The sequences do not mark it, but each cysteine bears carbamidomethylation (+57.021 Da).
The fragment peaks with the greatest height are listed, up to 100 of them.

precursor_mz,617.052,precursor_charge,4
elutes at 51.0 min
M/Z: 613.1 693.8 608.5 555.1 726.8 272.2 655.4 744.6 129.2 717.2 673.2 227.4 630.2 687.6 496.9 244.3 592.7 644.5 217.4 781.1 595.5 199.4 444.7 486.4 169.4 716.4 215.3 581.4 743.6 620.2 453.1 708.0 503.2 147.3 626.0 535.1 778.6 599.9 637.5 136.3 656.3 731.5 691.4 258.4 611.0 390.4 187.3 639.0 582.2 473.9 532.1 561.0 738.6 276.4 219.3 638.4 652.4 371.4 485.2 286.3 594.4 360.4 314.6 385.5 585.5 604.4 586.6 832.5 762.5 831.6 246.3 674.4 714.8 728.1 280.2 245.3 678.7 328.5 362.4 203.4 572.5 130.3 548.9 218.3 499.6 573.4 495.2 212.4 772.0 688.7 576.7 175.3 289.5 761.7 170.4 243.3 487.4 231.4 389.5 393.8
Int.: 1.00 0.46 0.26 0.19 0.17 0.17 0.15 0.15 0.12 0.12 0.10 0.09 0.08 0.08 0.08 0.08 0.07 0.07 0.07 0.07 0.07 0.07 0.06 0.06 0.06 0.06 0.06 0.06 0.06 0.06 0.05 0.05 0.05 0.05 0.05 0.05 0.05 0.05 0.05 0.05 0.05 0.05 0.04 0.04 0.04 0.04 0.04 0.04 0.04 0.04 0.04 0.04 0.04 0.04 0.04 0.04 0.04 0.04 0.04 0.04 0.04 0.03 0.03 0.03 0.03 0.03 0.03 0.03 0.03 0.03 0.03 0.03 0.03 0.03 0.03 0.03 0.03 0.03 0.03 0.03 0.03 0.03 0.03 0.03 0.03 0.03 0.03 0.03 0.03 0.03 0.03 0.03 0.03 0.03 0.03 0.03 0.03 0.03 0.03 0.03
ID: QCVDSTLTEEDKIHATTFIEK
Confidence: 99%
Formula: C105H169N27O39S
Explained intensity: 16%
Backbone bonds with an ion: 3 of 20
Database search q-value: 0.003
Precursor neutral mass: 2464.179 Da
Matched peaks:
655.4  y17+++
693.8  y18+++
726.8  y19+++
503.2  b4
129.2  y1-H2O
673.2  b6-H2O

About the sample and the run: Taxon: Mus musculus. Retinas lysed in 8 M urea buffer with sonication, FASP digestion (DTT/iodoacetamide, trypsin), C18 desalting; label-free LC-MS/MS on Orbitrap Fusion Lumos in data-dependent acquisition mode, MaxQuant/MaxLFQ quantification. The sample: material: retina; genotype: RhoP23H/WT heterozygous; health: retinitis pigmentosa model (autosomal dominant). Protease used: trypsin. Setup: Orbitrap Fusion Lumos, HCD. Fragment masses are of low resolution, good to about 0.5 m/z.